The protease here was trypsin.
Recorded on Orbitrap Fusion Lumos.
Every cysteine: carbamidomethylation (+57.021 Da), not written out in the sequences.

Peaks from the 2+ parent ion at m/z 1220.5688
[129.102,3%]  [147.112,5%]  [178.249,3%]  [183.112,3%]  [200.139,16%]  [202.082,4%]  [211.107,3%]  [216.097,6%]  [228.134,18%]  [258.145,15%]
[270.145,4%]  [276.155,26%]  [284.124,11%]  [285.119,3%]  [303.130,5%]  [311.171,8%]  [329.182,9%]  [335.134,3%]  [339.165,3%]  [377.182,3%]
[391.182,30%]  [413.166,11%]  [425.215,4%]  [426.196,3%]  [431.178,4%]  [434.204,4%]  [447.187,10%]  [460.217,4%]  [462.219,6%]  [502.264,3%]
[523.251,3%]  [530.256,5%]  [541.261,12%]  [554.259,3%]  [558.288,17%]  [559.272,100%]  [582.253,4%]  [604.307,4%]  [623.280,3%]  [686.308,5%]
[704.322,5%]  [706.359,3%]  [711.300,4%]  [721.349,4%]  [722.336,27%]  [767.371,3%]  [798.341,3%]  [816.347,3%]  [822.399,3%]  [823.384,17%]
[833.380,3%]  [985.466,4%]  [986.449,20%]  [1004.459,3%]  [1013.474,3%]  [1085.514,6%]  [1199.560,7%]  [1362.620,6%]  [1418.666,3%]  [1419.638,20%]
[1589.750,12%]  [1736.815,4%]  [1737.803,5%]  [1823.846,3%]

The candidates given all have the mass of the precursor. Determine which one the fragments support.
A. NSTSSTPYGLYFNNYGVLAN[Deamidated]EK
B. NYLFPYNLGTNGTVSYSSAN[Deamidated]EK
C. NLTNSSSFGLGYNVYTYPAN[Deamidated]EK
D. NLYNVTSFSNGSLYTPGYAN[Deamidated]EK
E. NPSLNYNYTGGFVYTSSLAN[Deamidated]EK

Candidate C, NLTNSSSFGLGYNVYTYPAN[Deamidated]EK.

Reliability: 99%
Explained peaks: 147.112 = y1+ | 276.155 = y2+ | 391.182 = y3+ | 462.219 = y4+ | 559.272 = y5+ | 722.336 = y6+ | 823.384 = y7+ | 986.449 = y8+ | 1085.514 = y9+ | 1199.560 = y10+ | 1362.620 = y11+ | 1419.638 = y12+ | 1589.750 = y14+ | 1736.815 = y15+ | 1823.846 = y16+ | 228.134 = b2+ | 329.182 = b3+ | 530.256 = b5+ | 704.322 = b7+ | 129.102 = y1-H2O+ | 258.145 = y2-H2O+ | 541.261 = y5-H2O+ | 211.107 = b2-NH3+ | 311.171 = b3-H2O+ | 425.215 = b4-H2O+ | 426.196 = b4-NH3+ | 686.308 = b7-H2O+ | 833.380 = b8-H2O+ | 1004.459 = b10-NH3+ | 200.139 = a2+ | 502.264 = a5+ | 202.082 = int(NS) | 216.097 = int(TN) | 284.124 = int(PAN[Deamidated]) | 285.119 = int(TNS-H2O) | 303.130 = int(TNS) | 335.134 = int(GYN) | 377.182 = int(YNV) | 413.166 = int(PAN[Deamidated]E) | 434.204 = int(GYNV) | 447.187 = int(YPAN[Deamidated])